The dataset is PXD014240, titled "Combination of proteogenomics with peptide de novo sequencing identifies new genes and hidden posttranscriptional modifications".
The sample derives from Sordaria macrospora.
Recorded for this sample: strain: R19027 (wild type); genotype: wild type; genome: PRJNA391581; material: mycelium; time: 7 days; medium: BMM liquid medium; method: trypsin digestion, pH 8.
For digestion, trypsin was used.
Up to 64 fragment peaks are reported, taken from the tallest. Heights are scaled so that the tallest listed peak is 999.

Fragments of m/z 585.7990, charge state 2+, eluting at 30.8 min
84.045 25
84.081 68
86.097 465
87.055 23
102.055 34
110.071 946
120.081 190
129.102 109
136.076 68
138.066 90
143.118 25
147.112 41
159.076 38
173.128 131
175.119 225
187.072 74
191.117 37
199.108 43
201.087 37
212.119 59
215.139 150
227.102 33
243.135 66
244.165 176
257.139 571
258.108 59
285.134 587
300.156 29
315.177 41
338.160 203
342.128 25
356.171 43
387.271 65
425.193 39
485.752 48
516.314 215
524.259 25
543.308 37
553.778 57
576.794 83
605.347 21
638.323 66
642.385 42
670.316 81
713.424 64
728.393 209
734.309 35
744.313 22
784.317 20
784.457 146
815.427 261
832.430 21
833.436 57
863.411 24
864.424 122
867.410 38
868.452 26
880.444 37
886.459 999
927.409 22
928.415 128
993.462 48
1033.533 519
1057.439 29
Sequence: HFASPDELVR - almost certain
Modified residues: none; Chemical formula: C52H79N15O16; Explained intensity: 72%; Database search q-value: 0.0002; Neutral mass: 1169.583 Da
Peak assignments: y(1)+ (175.119), y(3)+ (387.271), y(4)+ (516.314), y(6)+ (728.393), y(7)+ (815.427), y(8)+ (886.459), y(9)+ (1033.533), b(2)+ (285.134), b(3)+ (356.171), b(7)+ (784.317), y(8)-H2O+ (868.452), b(3)-H2O+ (338.160), b(4)-H2O+ (425.193), a(2)+ (257.139), precursor-H2O++ (576.794), internal AS (159.076), internal EL-CO (215.139), internal EL (243.135), internal PDE (342.128), immonium E-H2O (84.045), immonium L/I (86.097), immonium E (102.055), immonium H (110.071), immonium F (120.081)